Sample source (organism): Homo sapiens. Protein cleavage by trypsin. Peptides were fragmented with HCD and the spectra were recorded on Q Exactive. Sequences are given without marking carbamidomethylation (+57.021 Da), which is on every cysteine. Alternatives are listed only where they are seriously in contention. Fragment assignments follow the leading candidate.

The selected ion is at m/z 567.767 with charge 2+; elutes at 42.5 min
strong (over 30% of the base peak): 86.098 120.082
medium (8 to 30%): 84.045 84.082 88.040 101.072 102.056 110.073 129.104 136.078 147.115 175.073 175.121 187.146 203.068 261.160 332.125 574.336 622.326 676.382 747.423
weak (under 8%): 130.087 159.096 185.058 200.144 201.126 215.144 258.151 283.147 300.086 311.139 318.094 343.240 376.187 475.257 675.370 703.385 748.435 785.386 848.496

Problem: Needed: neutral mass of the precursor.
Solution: From (m/z − 1.00728) × 2 we get 1133.519 Da.

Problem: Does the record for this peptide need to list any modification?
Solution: No, none to report.

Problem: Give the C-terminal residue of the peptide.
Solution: Lysine (K).

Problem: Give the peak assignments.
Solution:
- imm K-17, 84.082
- a1, 88.040
- imm F, 120.082
- y1-18, 129.104
- y1-17, 130.087
- imm Y, 136.078
- y1, 147.115
- a2, 175.073
- b2-18, 185.058
- b2, 203.068
- y2, 261.160
- b3-18, 332.125
- y3, 376.187
- y4, 475.257
- y5, 622.326
- y6, 785.386

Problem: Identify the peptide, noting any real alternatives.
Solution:
1. DSFYFVDNK, probability 0.99

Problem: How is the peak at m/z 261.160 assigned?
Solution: m/z 261.160 is identified as y2, representing the last 2 residues (NK), charge 1+.

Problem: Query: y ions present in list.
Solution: y1, y2, y3, y4, y5 and y6.